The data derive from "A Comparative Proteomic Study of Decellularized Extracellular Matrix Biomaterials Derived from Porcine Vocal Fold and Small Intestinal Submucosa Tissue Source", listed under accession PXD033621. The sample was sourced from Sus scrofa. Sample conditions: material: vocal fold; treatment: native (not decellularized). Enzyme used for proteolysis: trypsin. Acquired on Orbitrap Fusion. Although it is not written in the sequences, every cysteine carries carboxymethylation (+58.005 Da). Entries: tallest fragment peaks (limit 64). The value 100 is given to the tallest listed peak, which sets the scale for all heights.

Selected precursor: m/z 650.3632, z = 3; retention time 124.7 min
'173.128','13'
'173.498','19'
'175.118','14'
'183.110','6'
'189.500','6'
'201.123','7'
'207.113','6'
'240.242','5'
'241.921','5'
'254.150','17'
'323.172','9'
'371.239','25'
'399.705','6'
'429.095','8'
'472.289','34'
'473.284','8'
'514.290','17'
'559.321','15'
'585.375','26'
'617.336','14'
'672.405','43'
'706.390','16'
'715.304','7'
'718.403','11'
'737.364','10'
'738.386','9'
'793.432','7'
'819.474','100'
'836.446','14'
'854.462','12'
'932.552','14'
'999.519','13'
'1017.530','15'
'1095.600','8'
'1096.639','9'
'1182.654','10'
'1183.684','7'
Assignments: 175.118 -> y1 +R | 371.239 -> y3 +PV | 472.289 -> y4 +T | 585.375 -> y5 +L | 672.405 -> y6 +S | 819.474 -> y7 +F | 932.552 -> y8 +I | 1095.600 -> y9 +Y | 1182.654 -> y10 +S | 718.403 -> y13^2 +PGV | 201.123 -> b2 +VT | 514.290 -> b5 +ALE | 854.462 -> b9 | 1017.530 -> b10 +Y | 183.110 -> b2-18 | 254.150 -> b3-18 | 836.446 -> b9-18 | 999.519 -> b10-18 | 173.128 -> a2
Proposed sequence: VTALEPGVSYIFSLTPVR
Posterior probability: 99%
Other possibilities: none
Mods: none
Calculated mass: 1948.0670 Da
Bond coverage: 11 of 17
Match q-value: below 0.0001
Protein's organism: Sus scrofa
Observed mass: 1948.068 Da